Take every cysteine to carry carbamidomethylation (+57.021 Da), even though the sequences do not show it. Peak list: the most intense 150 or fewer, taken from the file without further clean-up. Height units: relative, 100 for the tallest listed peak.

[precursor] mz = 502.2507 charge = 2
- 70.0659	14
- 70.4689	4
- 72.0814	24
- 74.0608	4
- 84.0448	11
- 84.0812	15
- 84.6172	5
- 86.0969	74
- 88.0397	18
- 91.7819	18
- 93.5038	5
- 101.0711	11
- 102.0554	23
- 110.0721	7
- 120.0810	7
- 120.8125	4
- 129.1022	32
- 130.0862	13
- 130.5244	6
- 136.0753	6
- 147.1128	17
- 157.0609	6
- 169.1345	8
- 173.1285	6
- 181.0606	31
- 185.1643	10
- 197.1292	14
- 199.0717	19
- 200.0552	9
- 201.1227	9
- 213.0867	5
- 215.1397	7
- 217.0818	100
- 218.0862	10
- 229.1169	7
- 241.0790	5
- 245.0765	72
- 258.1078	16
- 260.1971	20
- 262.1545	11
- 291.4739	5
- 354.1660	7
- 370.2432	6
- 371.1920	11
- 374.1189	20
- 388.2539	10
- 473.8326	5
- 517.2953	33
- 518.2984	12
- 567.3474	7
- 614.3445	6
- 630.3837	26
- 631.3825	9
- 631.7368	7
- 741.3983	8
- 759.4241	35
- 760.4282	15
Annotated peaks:
| m/z | ion |
|---|---|
| 84.0448 | imm E-H2O |
| 84.0812 | imm K-NH3 |
| 86.0969 | imm L/I |
| 88.0397 | a1 |
| 101.0711 | imm Q |
| 102.0554 | imm E |
| 129.1022 | y1-H2O |
| 130.0862 | y1-NH3 |
| 147.1128 | y1 |
| 217.0818 | a2 |
| 218.0862 | a2+i |
| 245.0765 | b2 |
| 258.1078 | internal EQ |
| 260.1971 | y2 |
| 370.2432 | y3-H2O |
| 371.1920 | internal IEQ |
| 374.1189 | b3 |
| 388.2539 | y3 |
| 517.2953 | y4 |
| 518.2984 | y4+i |
| 630.3837 | y5 |
| 631.3825 | y5+i |
| 759.4241 | y6 |
| 760.4282 | y6+i |
Hits:
- DEEIEQLK | 50%
- DEEIEQIK | 50%
The I/L forms fit the peaks equally well.
Observed mass: 1002.487 Da

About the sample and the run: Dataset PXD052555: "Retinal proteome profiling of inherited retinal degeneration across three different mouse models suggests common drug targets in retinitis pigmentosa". The sample material stems from Mus musculus. Sample conditions: material: retina; genotype: Pde6b rd10 homozygous; health: retinitis pigmentosa model; time: postnatal day 38; setting: dark rearing to postnatal day 28, then cyclic light rearing for 9 days; sex: female. Peptides were generated by digestion with trypsin. Instrument: Q Exactive, HCD.